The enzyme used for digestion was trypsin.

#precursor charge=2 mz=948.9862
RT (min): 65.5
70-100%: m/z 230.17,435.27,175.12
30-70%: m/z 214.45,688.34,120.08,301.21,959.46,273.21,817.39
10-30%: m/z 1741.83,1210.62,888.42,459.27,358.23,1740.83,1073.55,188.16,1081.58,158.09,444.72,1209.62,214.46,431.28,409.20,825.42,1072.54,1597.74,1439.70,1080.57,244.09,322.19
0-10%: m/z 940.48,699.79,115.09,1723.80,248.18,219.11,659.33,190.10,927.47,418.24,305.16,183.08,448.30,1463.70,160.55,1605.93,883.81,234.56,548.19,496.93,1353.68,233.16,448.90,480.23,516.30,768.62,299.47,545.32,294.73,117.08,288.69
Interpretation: [TMT6plex]-AGTGGDEAALFAGDLFR - very strong, 99%
Molecular formula: C81[13C]4H130N21[15N]O27
Theoretical neutral mass: 1895.9580 Da
Precursor mass error: -0.1 ppm
Bonds covered: 12 of 16
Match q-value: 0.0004
Assignments:
imm(F): 120.08
y1-NH3: 158.09
y1: 175.12
FA internal: 219.11
intact tag: 230.17
AGD internal: 244.09
a1: 273.21
b1: 301.21
y2-NH3: 305.16
y2: 322.19
b2: 358.23
y3-NH3: 418.24
a3: 431.28
y3: 435.27
b3: 459.27
b4: 516.30
b6: 688.34
b7: 817.39
y7: 825.42
b8: 888.42
prec-NH3^2: 940.48
b9: 959.46
b10: 1072.54
y11: 1209.62